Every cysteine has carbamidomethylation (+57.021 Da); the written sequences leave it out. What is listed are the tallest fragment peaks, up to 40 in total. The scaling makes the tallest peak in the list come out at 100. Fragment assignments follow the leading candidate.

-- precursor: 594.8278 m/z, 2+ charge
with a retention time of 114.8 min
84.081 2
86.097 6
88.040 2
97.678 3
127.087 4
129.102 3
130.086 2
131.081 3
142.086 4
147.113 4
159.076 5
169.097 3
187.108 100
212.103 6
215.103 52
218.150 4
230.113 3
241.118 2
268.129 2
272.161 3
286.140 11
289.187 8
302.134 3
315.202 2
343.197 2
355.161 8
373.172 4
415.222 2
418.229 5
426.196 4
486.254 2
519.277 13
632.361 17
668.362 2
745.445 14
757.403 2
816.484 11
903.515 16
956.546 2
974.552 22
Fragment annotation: {"y1 +K": 147.11, "y2 +A": 218.15, "y3 +A": 289.19, "y4 +E": 418.23, "y5 +T": 519.28, "y6 +L": 632.36, "y7 +L": 745.45, "y8 +A": 816.48, "y9 +S": 903.52, "y10 +A": 974.55, "b2 +DV": 215.10, "b3 +A": 286.14, "b4 +S": 373.17, "y1-H2O": 129.10, "y1-NH3": 130.09, "y3-NH3": 272.16, "y10-H2O": 956.55, "b3-H2O": 268.13, "b4-H2O": 355.16, "b5-H2O": 426.20, "a1": 88.04, "a2": 187.11, "internal AS-CO": 131.08, "internal AS": 159.08, "internal ASA-H2O": 212.10, "internal ASA": 230.11, "internal TEA": 302.13, "internal ASAL": 343.20, "internal LTEA": 415.22, "K-NH3 immonium": 84.08, "L/I immonium": 86.10}
Suggested sequence: DVASALLTEAAK (confidence 99%)
Modifications: none; Mass error: +1.1 ppm; Explained intensity: 94%; Cleavages seen: 10 of 11; Protein: Uncharacterized protein (LtaPh_0304900, A0A640KCT2)

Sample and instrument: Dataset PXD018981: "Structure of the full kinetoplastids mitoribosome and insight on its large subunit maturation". The study covers Leishmania tarentolae and Trypanosoma cruzi cruzi. The protein sample was treated with trypsin for digestion. Spectra were recorded on Q Exactive using HCD fragmentation.